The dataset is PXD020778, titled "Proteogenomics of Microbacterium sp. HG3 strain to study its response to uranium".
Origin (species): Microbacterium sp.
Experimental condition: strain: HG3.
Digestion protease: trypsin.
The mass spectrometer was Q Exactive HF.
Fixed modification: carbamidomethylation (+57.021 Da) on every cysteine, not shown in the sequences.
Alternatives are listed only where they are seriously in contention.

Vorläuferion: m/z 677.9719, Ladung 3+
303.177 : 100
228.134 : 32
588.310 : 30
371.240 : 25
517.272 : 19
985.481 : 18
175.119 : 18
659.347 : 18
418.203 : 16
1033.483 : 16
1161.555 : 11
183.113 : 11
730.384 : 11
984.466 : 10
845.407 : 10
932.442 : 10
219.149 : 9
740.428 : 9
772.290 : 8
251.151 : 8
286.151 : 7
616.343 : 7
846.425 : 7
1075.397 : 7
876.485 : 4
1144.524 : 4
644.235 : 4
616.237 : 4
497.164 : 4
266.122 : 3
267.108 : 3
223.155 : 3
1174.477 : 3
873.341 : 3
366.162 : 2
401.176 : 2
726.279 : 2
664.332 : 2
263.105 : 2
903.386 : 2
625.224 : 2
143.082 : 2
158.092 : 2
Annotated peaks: 175.119 = y1; 303.177 = y2; 418.203 = y3; 517.272 = y4; 588.310 = y5; 659.347 = y6; 730.384 = y7; 845.407 = y8; 932.442 = y9; 1033.483 = y10; 1161.555 = y11; 228.134 = b3; 158.092 = y1-NH3; 286.151 = y2-NH3; 401.176 = y3-NH3; 1144.524 = y11-NH3; 143.082 = internal AA; 263.105 = internal FD; 266.122 = internal HQ; 267.108 = internal EH; 497.164 = internal DDEH
Best match: AGVFDDEHQTSDAAAVDQR
Match confidence: confident, 99%
Modifications: none | Precursor error: +0.4 ppm | Backbone bonds with an ion: 12 of 18 | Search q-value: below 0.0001 | Precursor neutral mass: 2030.894 Da | Order not shown by the fragments: A1-V3, F4-H8